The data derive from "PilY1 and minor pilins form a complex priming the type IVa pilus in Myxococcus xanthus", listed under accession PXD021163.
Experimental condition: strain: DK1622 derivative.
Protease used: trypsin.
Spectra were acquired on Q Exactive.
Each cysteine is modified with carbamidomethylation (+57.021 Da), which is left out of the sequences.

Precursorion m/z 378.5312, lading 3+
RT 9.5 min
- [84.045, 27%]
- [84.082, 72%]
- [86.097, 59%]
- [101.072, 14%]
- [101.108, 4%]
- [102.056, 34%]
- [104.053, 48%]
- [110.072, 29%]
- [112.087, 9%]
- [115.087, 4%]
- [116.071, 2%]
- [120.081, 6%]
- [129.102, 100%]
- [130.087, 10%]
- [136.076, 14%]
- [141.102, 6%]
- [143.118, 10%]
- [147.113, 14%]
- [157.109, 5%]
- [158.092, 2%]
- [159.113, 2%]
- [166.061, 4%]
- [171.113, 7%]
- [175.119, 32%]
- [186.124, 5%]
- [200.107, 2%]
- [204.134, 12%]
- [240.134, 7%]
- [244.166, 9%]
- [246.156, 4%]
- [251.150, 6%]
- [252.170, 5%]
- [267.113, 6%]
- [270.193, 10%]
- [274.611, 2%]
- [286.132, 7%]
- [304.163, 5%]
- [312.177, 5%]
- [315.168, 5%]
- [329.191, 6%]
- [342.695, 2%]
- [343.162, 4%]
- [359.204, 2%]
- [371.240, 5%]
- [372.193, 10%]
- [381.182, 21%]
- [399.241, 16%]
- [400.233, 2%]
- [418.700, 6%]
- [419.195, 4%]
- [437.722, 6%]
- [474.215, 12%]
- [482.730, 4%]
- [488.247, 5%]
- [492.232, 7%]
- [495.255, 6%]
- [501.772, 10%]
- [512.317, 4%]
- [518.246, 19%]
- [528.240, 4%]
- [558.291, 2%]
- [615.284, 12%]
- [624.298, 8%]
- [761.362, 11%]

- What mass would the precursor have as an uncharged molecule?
  1132.572 Da, the result of (m/z minus 1.00728) times 3.

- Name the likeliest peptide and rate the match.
  MKIHEYQGK (almost certain, 99%)

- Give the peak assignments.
  147.11: y1 +K
204.13: y2 +G
495.26: y4 +YQ
624.30: y5 +E
761.36: y6 +H
381.18: y6++
437.72: y7++ +I
501.77: y8++ +K
129.10: y1-H2O
130.09: y1-NH3
186.12: y2-H2O
315.17: y3-NH3
84.05: imm(E-H2O)
84.08: imm(K-NH3)
86.10: imm(L/I)
101.07: imm(Q)
101.11: imm(K)
102.06: imm(E)
104.05: imm(M)
110.07: imm(H)
136.08: imm(Y)